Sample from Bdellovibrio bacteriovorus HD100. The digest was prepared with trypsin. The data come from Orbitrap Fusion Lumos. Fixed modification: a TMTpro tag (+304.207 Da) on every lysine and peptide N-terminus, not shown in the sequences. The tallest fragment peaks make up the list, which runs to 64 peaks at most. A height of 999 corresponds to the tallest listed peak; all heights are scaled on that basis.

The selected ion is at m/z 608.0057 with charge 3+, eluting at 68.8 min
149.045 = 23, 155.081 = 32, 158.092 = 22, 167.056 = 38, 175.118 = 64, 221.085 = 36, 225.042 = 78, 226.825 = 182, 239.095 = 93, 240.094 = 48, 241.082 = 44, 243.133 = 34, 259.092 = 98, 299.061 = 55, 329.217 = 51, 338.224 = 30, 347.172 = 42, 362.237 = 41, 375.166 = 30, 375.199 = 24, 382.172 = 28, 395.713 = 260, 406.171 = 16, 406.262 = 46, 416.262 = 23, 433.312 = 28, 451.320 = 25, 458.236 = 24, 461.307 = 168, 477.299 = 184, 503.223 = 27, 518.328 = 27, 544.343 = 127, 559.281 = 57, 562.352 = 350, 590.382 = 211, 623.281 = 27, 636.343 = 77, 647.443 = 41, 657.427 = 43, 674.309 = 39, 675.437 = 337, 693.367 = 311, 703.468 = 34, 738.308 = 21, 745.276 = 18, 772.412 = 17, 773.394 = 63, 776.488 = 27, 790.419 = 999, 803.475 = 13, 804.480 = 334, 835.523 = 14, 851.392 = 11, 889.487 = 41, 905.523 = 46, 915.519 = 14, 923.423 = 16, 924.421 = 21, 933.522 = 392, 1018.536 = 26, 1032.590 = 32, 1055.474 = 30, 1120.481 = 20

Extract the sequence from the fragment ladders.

The precursor ion at m/z 608.0057 carries charge 3+, so its neutral mass is 1820.995 Da.

Here is the y series, read from the C-terminus and starting from water plus a proton (19.018):
y1 175.118: +156.100 = R
y3 416.262: +241.144 = a gap that fits L/I + Q (order open)
y5 636.343: +220.081 = a gap that fits G + Y (order open)
y6 693.367: +57.024 = G
y7 790.419: +97.052 = P
y8 889.487: +99.068 = V
y9 1018.536: +129.049 = E
The gap from the last y ion to the whole peptide (MH+) is 803.47, which corresponds to a gap of unknown composition

From a start of one proton (1.007), the b ions read from the N-terminal end:
b1 362.237: +361.230 = G with the terminal +304.21
b2 461.307: +99.070 = V
b3 562.352: +101.045 = T
b4 675.437: +113.085 = L/I
b5 804.480: +129.043 = E
b6 933.522: +129.042 = E
b7 1032.590: +99.068 = V

Sequence with mass gaps: GVTLEEVPG(220.081 Da)(241.144 Da)R. Mass does not tell L from I, so L stands for either.

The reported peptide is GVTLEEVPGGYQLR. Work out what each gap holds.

GY accounts for the 220.081 gap (calc. 220.085).
QL accounts for the 241.144 gap (calc. 241.143).
Total: 1820.996 Da calculated, 1820.995 Da from the precursor.

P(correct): 99%
Annotated peaks: int(PG) 155.081 | y1-NH3 158.092 | y1 175.118 | int(EE-H2O) 241.082 | int(LE) 243.133 | int(EE) 259.092 | b1 362.237 | int(PGGY) 375.166 | y7²⁺ 395.713 | int(GGYQ) 406.171 | y3 416.262 | a2 433.312 | b2 461.307 | int(PGGYQ) 503.223 | b3-H2O 544.343 | b3 562.352 | y5 636.343 | a4 647.443 | b4-H2O 657.427 | b4 675.437 | y6 693.367 | y7-NH3 773.394 | a5 776.488 | y7 790.419 | b5 804.480 | y8 889.487 | a6 905.523 | b6-H2O 915.519 | b6 933.522 | y9 1018.536 | b7 1032.590